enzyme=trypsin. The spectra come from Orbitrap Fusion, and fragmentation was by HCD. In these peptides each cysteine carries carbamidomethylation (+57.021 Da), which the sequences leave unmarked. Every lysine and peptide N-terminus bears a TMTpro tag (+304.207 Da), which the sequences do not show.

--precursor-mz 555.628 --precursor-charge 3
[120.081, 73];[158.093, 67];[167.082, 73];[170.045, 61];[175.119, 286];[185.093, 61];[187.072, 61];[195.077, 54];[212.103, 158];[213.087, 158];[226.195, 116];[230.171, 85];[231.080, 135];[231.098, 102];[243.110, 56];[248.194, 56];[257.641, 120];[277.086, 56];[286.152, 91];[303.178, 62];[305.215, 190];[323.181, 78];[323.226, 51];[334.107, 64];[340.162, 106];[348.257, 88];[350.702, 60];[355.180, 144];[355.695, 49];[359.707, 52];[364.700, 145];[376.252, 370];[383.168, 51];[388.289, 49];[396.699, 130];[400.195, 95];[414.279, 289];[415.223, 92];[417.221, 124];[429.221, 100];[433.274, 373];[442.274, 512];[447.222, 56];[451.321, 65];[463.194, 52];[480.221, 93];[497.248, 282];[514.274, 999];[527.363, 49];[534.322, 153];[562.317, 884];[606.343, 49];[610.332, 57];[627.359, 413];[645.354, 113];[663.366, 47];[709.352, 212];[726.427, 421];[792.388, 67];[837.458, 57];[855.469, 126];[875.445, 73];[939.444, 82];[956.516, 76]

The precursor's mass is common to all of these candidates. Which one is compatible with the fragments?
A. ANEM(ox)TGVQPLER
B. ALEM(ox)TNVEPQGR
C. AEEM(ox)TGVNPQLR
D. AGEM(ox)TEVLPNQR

Answer: D (AGEM(ox)TEVLPNQR).

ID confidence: 99%
Interpreted peaks:
ion	m/z
y1-NH3	158.093
y1	175.119
internal GE	187.072
internal PN	212.103
internal TE-H2O	213.087
internal TE	231.098
internal NQ	243.110
y4^2	257.641
internal EM(ox)	277.086
y2-NH3	286.152
y2	303.178
tag ion	305.215
internal GEM(ox)	334.107
internal PNQ	340.162
a1	348.257
b1	376.252
y3-NH3	400.195
y3	417.221
b2	433.274
y4-NH3	497.248
y4	514.274
a3	534.322
b3	562.317
y5-NH3	610.332
y5	627.359
b4-CH4SO	645.354
b4	709.352
y6	726.427
b5-H2O	792.388
y7-H2O	837.458
y7	855.469
b6-CH4SO	875.445
b6	939.444
y8	956.516